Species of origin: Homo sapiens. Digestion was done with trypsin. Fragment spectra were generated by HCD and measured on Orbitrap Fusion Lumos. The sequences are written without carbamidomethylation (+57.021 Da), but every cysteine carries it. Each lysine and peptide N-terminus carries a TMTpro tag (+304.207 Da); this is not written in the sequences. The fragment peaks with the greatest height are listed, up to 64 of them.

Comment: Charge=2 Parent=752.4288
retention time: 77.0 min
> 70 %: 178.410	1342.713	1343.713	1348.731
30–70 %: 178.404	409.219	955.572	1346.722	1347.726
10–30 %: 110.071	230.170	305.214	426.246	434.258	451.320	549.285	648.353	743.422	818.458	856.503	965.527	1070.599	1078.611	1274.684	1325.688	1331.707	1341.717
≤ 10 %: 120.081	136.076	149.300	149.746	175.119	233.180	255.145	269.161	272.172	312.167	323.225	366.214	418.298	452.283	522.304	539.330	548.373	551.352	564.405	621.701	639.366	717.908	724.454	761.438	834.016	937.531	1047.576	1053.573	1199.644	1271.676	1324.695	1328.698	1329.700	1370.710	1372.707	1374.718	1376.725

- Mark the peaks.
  {"175.12": "y1+", "272.17": "y2+", "426.25": "y4+", "539.33": "y5+", "743.42": "y7+", "856.50": "y8+", "955.57": "y9+", "1070.60": "y10+", "434.26": "b1+", "549.29": "b2+", "648.35": "b3+", "761.44": "b4+", "818.46": "b5+", "965.53": "b6+", "1078.61": "b7+", "255.15": "y2-NH3+", "312.17": "y3-NH3+", "409.22": "y4-NH3+", "522.30": "y5-NH3+", "1053.57": "y10-NH3+", "937.53": "a6+", "120.08": "imm F", "305.21": "whole tag"}

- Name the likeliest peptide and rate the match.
  1. EDVLGFLPGPR | high, 99%

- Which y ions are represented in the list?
  y1, y2, y4, y5, y7, y8, y9 and y10.

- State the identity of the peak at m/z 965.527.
  The ion b6+ accounts for m/z 965.527: the first 6 residues (EDVLGF), charge 1+.